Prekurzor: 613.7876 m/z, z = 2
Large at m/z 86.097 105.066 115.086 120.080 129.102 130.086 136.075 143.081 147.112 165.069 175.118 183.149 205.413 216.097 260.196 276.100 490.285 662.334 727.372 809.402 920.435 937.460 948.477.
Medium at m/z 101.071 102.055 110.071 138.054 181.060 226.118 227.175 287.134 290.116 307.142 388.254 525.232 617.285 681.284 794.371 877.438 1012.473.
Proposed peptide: AAM(ox)QFGDTEIK (very high)
PTMs: oxidation on M3
Formula: C52H83N13O19S
Monoisotopic mass: 1225.5649 Da
Mass error: -3.5 ppm
Backbone bonds with an ion: 7 of 10
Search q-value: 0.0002
Source protein: Heat shock 70 kDa protein 12B (Hspa12b, Q9CZJ2)
Order not fixed by the main ion series: G6-D7, T8-E9
Fragment matches: {"imm(L/I)": 86.10, "imm(Q)": 101.07, "imm(E)": 102.06, "a2": 115.09, "imm(F)": 120.08, "y1-H2O": 129.10, "y1-NH3": 130.09, "b2": 143.08, "y1": 147.11, "b3-CH4SO": 226.12, "y2": 260.20, "int. M(ox)Q": 276.10, "b3": 290.12, "y4": 490.29, "y6": 662.33, "y7": 809.40, "y8-NH3": 920.44, "y8": 937.46}

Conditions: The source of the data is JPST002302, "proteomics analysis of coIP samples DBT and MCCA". Species sampled: Mus musculus. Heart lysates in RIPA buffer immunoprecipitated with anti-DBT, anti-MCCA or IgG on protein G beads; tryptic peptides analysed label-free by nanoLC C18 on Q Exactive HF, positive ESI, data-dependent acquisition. Experimental condition: genotype: wild type; treatment: anti-MCCA antibody pull-down. Digestion enzyme: trypsin. Fragment ions were generated by HCD.